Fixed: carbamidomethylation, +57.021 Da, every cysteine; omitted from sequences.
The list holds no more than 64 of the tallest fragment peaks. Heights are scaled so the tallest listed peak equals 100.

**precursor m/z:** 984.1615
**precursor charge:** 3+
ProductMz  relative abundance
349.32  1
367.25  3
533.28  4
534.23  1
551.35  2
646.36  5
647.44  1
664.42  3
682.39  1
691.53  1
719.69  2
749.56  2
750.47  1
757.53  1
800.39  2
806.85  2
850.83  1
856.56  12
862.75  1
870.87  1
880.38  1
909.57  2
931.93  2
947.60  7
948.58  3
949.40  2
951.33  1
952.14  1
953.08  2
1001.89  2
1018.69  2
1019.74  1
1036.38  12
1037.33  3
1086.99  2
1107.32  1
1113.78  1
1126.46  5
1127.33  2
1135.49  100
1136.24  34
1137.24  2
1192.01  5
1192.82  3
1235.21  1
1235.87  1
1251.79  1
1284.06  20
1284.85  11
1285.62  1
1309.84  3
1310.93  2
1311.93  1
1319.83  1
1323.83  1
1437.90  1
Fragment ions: 1135.49: y23++ | 1284.06: y26++ | 856.56: y26+++ | 1036.38: y21++ | 947.60: y9 | 1192.01: y24++ | 948.58: y9 isotope | 664.42: b7-H2O | 367.25: b4-H2O | 749.56: y7 | 750.47: y7 isotope
Sequences that fit:
1) EPSAPSIPTPAYQSSPAGGHAPTPPTPAPR[Methyl] - 35%

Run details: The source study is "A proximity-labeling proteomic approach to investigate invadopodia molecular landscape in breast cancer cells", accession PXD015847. organism=Homo sapiens. Experimental condition: strain: MDA-MB-231; material: cells; extract: avidin pulldown of biotinylated proteins. Proteolysis: trypsin. The measurements were made on LTQ Orbitrap Velos. MS2 resolution: low (0.5 m/z tolerance).